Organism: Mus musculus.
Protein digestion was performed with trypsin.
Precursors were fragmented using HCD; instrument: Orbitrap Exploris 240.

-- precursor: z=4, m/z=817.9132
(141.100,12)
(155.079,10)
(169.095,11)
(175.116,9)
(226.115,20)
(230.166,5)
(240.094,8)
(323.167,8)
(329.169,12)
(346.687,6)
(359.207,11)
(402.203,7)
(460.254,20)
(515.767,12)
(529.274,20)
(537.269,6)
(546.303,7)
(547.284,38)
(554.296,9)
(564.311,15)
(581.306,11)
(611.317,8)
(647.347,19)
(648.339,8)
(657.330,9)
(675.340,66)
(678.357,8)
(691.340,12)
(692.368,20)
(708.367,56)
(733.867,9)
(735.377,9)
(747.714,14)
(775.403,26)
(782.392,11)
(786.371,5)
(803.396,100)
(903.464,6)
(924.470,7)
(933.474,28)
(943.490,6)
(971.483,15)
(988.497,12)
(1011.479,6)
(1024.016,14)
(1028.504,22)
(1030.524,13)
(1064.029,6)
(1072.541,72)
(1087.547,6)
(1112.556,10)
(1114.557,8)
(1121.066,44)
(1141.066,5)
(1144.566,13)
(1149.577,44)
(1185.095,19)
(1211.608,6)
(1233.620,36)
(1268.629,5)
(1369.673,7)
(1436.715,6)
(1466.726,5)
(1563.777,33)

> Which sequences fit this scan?
(tmt)-Q(deam)TSQQPAGPPAQQRPPPQGGPPQPGPGPQR (confidence 99%)

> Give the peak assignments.
141.10 int PA-CO | 155.08 int GP | 169.10 int PA | 175.12 y_1 | 226.12 int QP | 230.17 cleaved tag | 323.17 int PPQ | 359.21 b_1 | 460.25 b_2 | 515.77 y_10²⁺ | 529.27 b_3-H2O | 537.27 y_5-NH3 | 547.28 b_3 | 554.30 y_5 | 581.31 int PAQQR | 611.32 y_6 | 647.35 a_4 | 657.33 b_4-H2O | 675.34 b_4 | 678.36 int PPAQQR | 691.34 y_7-NH3 | 708.37 y_7 | 733.87 y_15²⁺ | 747.71 y_22³⁺ | 775.40 a_5 | 782.39 y_16²⁺ | 786.37 b_5-NH3 | 803.40 b_5 | 924.47 y_18²⁺ | 933.47 y_9 | 943.49 a_7 | 971.48 b_7 | 988.50 y_19²⁺ | 1011.48 b_8-NH3 | 1024.02 y_20²⁺ | 1028.50 b_8 | 1030.52 y_10 | 1064.03 y_21-NH3²⁺ | 1072.54 y_21²⁺ | 1087.55 y_11 | 1112.56 y_22-NH3²⁺ | 1121.07 y_22²⁺ | 1141.07 y_23-NH3²⁺ | 1144.57 y_12 | 1149.58 y_23²⁺ | 1185.10 y_24²⁺ | 1233.62 y_25²⁺ | 1369.67 y_14 | 1466.73 y_15 | 1563.78 y_16

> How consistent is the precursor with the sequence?
Theoretical m/z 817.9248; mass error -14.2 ppm.

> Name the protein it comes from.
Synapsin-1 (Syn1, O88935), residues 447 to 476.